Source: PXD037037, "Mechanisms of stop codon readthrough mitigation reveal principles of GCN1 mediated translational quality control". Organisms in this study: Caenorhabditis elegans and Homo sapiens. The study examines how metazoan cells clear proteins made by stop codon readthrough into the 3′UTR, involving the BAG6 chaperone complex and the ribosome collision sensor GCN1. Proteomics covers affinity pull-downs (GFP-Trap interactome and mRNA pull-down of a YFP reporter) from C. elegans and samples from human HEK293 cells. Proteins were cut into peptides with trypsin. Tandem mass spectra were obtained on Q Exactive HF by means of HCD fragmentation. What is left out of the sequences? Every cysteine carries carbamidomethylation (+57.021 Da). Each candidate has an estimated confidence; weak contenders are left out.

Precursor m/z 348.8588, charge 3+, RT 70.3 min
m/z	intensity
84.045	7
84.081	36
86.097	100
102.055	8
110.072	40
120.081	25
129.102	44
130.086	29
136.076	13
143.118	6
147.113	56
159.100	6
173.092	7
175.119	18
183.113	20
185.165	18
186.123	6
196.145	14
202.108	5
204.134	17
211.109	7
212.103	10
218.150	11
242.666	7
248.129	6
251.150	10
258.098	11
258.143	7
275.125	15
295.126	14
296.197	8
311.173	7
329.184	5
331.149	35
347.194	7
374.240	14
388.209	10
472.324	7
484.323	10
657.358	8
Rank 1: IHHPNVAEK
Certainty: highly likely, 95%
Elemental formula: C46H73N15O13 | Monoisotopic mass: 1043.5512 Da | Explained intensity: 54% | Neutral mass: 1043.555 Da | Peptide ends: one end was not made by the enzyme | Residues whose order the peaks leave open: I1-H2, P4-V6, A7-E8
Fragment matches:
84.045	7	E-H2O immonium
84.081	36	K-NH3 immonium
86.097	100	L/I immonium
102.055	8	E immonium
110.072	40	H immonium
120.081	25	n/a
129.102	44	y1-H2O
130.086	29	y1-NH3
136.076	13	n/a
143.118	6	n/a
147.113	56	y1
159.100	6	n/a
173.092	7	n/a
175.119	18	n/a
183.113	20	n/a
185.165	18	n/a
186.123	6	n/a
196.145	14	n/a
202.108	5	n/a
204.134	17	n/a
211.109	7	n/a
212.103	10	n/a
218.150	11	n/a
242.666	7	n/a
248.129	6	n/a
251.150	10	b2
258.098	11	n/a
258.143	7	y2-H2O
275.125	15	n/a
295.126	14	n/a
296.197	8	n/a
311.173	7	int(PNV)
329.184	5	y6++
331.149	35	n/a
347.194	7	y3
374.240	14	n/a
388.209	10	b3
472.324	7	n/a
484.323	10	n/a
657.358	8	y6